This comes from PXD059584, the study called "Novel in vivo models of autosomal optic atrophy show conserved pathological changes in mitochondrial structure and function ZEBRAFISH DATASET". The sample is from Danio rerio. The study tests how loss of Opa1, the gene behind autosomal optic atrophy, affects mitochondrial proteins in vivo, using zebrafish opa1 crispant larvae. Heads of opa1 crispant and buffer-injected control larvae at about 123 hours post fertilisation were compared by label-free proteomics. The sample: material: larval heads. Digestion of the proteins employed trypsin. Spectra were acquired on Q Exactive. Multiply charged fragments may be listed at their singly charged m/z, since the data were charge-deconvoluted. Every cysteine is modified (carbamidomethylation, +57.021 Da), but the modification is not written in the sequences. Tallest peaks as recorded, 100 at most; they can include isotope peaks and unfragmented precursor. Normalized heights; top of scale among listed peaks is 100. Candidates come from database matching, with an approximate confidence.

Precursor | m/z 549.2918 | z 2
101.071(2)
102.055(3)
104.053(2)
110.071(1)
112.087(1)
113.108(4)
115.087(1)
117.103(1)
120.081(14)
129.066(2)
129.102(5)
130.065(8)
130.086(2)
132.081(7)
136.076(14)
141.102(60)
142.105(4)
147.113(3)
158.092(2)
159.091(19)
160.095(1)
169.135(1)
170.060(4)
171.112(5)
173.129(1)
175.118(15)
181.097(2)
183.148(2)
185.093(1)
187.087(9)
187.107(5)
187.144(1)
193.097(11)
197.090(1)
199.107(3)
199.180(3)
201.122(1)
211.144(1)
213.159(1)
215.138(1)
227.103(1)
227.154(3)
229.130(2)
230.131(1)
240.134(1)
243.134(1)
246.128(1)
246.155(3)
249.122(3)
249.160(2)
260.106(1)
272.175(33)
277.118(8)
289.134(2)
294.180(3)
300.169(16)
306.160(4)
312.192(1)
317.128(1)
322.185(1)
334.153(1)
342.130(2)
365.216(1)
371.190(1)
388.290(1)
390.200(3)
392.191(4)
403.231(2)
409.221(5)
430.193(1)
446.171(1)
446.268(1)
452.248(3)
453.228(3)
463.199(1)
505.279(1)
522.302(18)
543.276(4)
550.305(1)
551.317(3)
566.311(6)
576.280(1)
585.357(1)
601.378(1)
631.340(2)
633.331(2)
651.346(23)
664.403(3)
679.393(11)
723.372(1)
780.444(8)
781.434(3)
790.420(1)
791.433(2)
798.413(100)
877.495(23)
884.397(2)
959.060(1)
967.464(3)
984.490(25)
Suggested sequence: IWFELYAR (prob. 99%)
Modifications: none
Elemental formula: C55H76N12O12
Monoisotopic mass: 1096.5706 Da
Error: -1.4 ppm
Marked peaks: 102.055: E immonium, 112.087: R-NH3 immonium, 120.081: F immonium, 136.076: Y immonium, 158.092: y1-NH3, 159.091: W immonium, 160.095: W immonium M+1, 175.118: y1, 215.138: int EL-CO, 229.130: y2-NH3, 230.131: y2-NH3 M+1, 243.134: int EL, 246.155: y2, 249.122: int FE-CO, 272.175: a2, 277.118: int FE, 300.169: b2, 306.160: int WF-CO, 334.153: int WF, 390.200: int FEL, 392.191: y3-NH3, 409.221: y3, 463.199: int WFE, 505.279: y4-NH3, 522.302: y4, 576.280: b4, 633.331: y5-H2O, 651.346: y5, 798.413: y6, 967.464: y7-NH3, 984.490: y7